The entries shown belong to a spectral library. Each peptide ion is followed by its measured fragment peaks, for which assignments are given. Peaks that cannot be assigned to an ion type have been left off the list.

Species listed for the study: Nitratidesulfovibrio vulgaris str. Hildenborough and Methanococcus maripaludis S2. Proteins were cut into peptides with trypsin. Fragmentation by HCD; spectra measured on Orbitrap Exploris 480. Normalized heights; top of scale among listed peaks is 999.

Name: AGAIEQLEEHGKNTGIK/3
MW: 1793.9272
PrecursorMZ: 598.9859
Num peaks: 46
101.071 68 a2
110.072 31 Imm-H
129.066 209 b2
129.102 96 y1-H2O
130.086 29 y1-NH3
147.113 82 y1
157.134 150 internal AI-CO
185.128 46 internal AI
200.103 286 b3
215.139 38 internal IE-CO
240.099 41 internal EQ-H2O
242.150 41 internal QL
243.134 61 internal IE
258.109 64 internal EQ
285.192 130 a4
313.189 44 b4
317.220 23 y3
353.183 35 internal IEQ-H2O
371.194 81 internal IEQ
418.266 39 y4
427.747 66 y8++
442.231 28 b5
483.259 24 y9-H2O++
492.268 29 y9++
532.315 39 y5
532.620 49 y14+++
547.786 52 y10-H2O++
556.787 100 y10++
604.319 20 y11-H2O++
613.332 245 y11++
668.357 119 y12-H2O++
668.848 304 y12-NH3++
677.362 276 y12++
717.426 131 y7
732.877 422 y13-H2O++
741.882 999 y13++
789.416 36 y14-H2O++
798.425 378 y14++
833.942 136 y15++
853.441 21 y16-H2O++
854.484 140 y8
862.455 192 y16++
983.523 74 y9
1094.555 19 y10-H2O
1112.569 95 y10
1225.664 55 y11
Confidence: 0.99

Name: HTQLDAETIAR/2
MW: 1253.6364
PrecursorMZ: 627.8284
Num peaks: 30
110.072 696 Imm-H
157.134 55 internal IA-CO
158.093 28 y1-NH3
175.120 103 y1
185.130 32 internal IA
211.121 60 a2
221.104 26 b2-H2O
229.130 18 y2-NH3
230.114 50 internal TQ
239.115 338 b2
367.174 38 b3
460.290 72 y4
480.257 42 b4
499.774 15 y9-H2O++
577.273 31 b5-H2O
589.333 38 y5
595.289 46 b5
618.823 999 p-H2O++
660.372 199 y6
775.397 193 y7
795.370 20 b7
878.408 19 b8-H2O
888.483 271 y8
896.414 16 b8
998.527 45 y9-H2O
999.515 67 y9-NH3
1016.542 517 y9
1062.527 16 b10-H2O
1099.580 36 y10-H2O
1117.590 439 y10
Confidence: 0.99

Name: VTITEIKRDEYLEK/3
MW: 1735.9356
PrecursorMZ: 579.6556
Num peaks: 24
129.103 499 y1-H2O
130.087 130 y1-NH3
136.076 355 Imm-Y
147.113 210 y1
173.129 411 a2
183.114 68 b2-H2O
201.124 353 b2
258.146 111 y2-H2O
276.157 101 y2
296.197 64 b3-H2O
389.240 59 y3
546.629 52 y13+++
546.965 68 y13+++ 13C
552.305 74 y4
597.334 87 y9++
661.854 181 y10++
681.347 54 y5
703.871 52 y11-NH3++
712.378 924 y11++
759.918 67 y12-H2O++
760.413 136 y12-NH3++
768.921 999 y12++
810.443 91 y13-H2O++
819.444 883 y13++
Confidence: 0.99